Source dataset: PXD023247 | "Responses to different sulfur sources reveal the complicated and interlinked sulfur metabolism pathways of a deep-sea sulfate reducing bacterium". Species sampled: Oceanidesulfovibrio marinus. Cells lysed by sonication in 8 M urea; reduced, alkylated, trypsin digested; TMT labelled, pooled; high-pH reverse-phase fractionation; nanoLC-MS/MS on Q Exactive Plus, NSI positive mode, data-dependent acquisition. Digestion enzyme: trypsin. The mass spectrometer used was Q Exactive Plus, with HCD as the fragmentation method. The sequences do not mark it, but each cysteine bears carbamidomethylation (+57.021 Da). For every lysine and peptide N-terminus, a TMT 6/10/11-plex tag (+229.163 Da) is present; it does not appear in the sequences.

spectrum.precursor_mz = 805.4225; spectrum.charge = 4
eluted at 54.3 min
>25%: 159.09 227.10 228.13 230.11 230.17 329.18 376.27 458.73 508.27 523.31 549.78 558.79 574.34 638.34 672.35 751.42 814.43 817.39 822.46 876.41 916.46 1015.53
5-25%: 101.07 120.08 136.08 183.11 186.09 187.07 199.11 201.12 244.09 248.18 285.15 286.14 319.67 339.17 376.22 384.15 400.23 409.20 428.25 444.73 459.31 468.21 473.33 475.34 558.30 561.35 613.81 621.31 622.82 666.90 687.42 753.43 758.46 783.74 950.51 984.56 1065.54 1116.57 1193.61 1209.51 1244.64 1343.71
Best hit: AQEGSDVVTQVVQGIGEVQDQALDM[Oxidation]K (prob. 99%)
PTMs: oxidation on M25
Elemental formula: C130[13C]8H230N34[15N]2O49S
Calculated monoisotopic mass: 3217.6542 Da
Mass error: +2.1 ppm
Bond coverage: 15 of 25
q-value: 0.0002
Order not fixed by the main ion series: A1-E3, G4-D6, V12-V18
Fragment matches: 376.27: y1, 523.31: y2, 638.34: y3, 319.67: y3^2+, 751.42: y4, 376.22: y4^2+, 822.46: y5, 950.51: y6, 1065.54: y7, 1193.61: y8, 558.30: b3, 817.39: b6, 916.46: b7, 1015.53: b8, 1116.57: b9, 1244.64: b10, 1343.71: b11, 459.31: y2-CH4SO, 574.34: y3-CH4SO, 621.31: y3-NH3, 687.42: y4-CH4SO, 758.46: y5-CH4SO, 228.13: internal GIG, 285.15: internal VQG, 286.14: internal GEV, 329.18: internal VTQ, 428.25: internal VVTQ, 101.07: immonium Q, 230.17: cleaved tag